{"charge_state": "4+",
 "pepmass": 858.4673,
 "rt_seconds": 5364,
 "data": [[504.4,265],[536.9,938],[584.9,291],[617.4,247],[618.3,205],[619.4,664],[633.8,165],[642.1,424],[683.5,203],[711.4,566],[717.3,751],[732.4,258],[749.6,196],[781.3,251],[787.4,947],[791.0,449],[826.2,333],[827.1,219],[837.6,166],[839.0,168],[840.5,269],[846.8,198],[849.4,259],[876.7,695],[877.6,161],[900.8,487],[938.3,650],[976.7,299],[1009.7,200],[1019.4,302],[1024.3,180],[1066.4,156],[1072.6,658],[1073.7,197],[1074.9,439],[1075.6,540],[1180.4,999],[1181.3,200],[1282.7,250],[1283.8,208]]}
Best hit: [+229.1629]-QTHVAADQGQEK[+229.1629]PQATPLPGDALDQK[+229.1629]
Conf.: very strong, 99%
Modifications: a TMT 6/10/11-plex tag on the N-terminus, a TMT 6/10/11-plex tag on K12 and a TMT 6/10/11-plex tag on K26
Elemental formula: C140[13C]12H247N38[15N]3O48
Error: -1.7 ppm
Matched intensity: 68%
Cleavages seen: 8 of 25
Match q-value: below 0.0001
Residues whose order the peaks leave open: Q1-A6, D7-Q10, E11-K12, P13-T16, P17-L18, P19-A22, Q25-K26
Assigned peaks: 1180.4 (b(18)++) | 787.4 (b(18)+++) | 536.9 (y(8)++) | 717.3 (b(16)+++) | 876.7 (b(12)++) | 619.4 (y(3)+) | 1072.6 (y(8)+) | 938.3 (b(23)+++) | 900.8 (b(22)+++) | 1074.9 (b(16)++ or y(16)-H2O++) | 642.1 (y(10)++) | 1019.4 (y(15)++ or b(25)+++) | 976.7 (b(24)+++) | 840.5 (y(14)++) | 504.4 (y(2)+) | 732.4 (y(4)+) | 1282.7 (y(10)+) | 1283.8 (y(10)+ iso1) | 683.5 (b(15)+++ or y(11)-H2O++) | 1073.7 (y(8)+ iso1) | 837.6 (b(6)+) | 633.8 (b(10)++)

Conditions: Organism: Homo sapiens. The digestion used trypsin. Spectra were recorded on Orbitrap Fusion using CID fragmentation. Fragment m/z values are accurate only to about 0.5.